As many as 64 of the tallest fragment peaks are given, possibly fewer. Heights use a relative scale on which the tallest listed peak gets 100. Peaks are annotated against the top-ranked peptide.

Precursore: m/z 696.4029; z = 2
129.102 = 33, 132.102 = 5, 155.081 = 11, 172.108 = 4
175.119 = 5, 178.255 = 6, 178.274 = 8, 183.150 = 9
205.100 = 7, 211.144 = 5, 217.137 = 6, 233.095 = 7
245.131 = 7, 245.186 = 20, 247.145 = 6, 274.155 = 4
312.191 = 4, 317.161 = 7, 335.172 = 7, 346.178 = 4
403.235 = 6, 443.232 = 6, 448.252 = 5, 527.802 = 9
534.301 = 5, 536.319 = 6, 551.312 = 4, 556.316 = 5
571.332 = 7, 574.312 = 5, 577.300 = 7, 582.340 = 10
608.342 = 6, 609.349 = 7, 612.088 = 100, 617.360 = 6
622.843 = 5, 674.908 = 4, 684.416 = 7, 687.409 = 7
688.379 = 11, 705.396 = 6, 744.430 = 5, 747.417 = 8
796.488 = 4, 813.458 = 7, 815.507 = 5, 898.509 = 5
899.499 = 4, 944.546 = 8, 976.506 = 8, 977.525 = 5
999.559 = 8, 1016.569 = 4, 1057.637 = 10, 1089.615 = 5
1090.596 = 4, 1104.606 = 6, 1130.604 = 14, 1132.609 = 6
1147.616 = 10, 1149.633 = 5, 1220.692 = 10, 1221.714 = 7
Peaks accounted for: 132.102 = y(1)+ +L, 245.186 = y(2)+ +L, 687.409 = y(6)+, 815.507 = y(7)+ +K, 944.546 = y(8)+ +E, 1057.637 = y(9)+ +L, 1220.692 = y(10)+ +Y, 172.108 = b(1)+ +(+43.01)-K, 335.172 = b(2)+ +Y, 448.252 = b(3)+ +L, 577.300 = b(4)+ +E, 705.396 = b(5)+ +K, 1016.569 = b(8)+ +PIT, 1147.616 = b(9)+ +M, 574.312 = b(9)++, 317.161 = b(2)-H2O+, 898.509 = b(7)-NH3+, 999.559 = b(8)-NH3+, 1130.604 = b(9)-NH3+, 312.191 = int. PIT, 346.178 = int. ITM, 443.232 = int. PITM, 556.316 = int. PITML
Leading candidate: (+43.01)-KYLEKPITMLL (0.90)
Modified residues: carbamylation on the N-terminus; Molecular formula: C65H110N14O17S; Monoisotopic mass: 1390.7894 Da; Mass error: +1.3 ppm; Intensity explained: 31%; Backbone bonds with an ion: 8 of 10; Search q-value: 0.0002; From protein: Dihydrolipoyllysine-residue acetyltransferase component of pyruvate dehydrogenase complex, mitochondrial (Dlat, Q8BMF4); Location: 632-642; Species: Mus musculus; Observed mass: 1390.791 Da; Residues the ladder does not order: P6-T8

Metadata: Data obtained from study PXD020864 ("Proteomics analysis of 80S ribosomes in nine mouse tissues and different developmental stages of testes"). Taxonomy: Mus musculus. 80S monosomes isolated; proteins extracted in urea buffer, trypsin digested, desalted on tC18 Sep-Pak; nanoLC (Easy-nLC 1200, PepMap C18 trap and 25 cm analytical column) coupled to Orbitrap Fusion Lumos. Sample details: material: kidney; time: adult; extract: 80S ribosome (monosome) proteins. The peptides result from digestion with trypsin. How were the spectra acquired? On Orbitrap Fusion Lumos, using HCD.